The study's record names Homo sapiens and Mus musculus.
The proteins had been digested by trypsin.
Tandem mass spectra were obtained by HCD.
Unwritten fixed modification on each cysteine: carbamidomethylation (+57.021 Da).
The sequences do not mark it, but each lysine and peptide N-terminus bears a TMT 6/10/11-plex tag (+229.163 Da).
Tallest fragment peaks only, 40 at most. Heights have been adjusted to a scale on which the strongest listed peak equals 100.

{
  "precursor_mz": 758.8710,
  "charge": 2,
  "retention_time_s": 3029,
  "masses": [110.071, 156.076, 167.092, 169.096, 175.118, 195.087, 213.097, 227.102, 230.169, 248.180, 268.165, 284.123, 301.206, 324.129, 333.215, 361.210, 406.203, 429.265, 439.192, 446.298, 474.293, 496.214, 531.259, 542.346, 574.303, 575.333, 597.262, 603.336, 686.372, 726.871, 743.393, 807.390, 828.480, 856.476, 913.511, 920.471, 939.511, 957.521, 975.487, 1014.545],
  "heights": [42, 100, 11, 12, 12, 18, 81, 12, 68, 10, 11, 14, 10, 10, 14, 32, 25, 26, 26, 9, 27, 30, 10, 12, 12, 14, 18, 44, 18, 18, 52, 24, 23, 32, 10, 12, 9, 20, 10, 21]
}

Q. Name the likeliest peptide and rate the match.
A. MLEM(ox)GITGPEGH
ID confidence: 99%

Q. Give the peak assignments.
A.
| m/z | ion |
|---|---|
| 156.076 | y(1) |
| 213.097 | y(2) |
| 230.169 | tag ion |
| 743.393 | b(5)-CH4SO |
| 603.336 | b(3) |
| 110.071 | immonium H |
| 361.210 | b(1) |
| 856.476 | b(6)-CH4SO |
| 496.214 | y(5) |
| 474.293 | b(2) |
| 439.192 | y(4) |
| 807.390 | b(5) |
| 1014.545 | b(8)-CH4SO |
| 957.521 | b(7)-CH4SO |
| 726.871 | precursor-CH4SO++ |
| 195.087 | y(2)-H2O |
| 597.262 | y(6) |
| 686.372 | b(4)-CH4SO |
| 333.215 | a(1) |
| 284.123 | internal GPE |
| 920.471 | b(6) |
| 227.102 | internal PE |
| 324.129 | y(3)-H2O |
| 446.298 | a(2) |

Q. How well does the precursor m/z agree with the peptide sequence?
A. A theoretical m/z of 758.8705 puts the error at +0.7 ppm.

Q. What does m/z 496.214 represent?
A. It is y(5) at m/z 496.214: the last 5 residues (GPEGH), charge 1+.

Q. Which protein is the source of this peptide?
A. Dihydropyrimidinase-related protein 3 (DPYSL3, Q14195, Homo sapiens), residues 212 to 223; number of other genes with the same peptide: 1.

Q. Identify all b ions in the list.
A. b1, b2, b3, b5 and b6.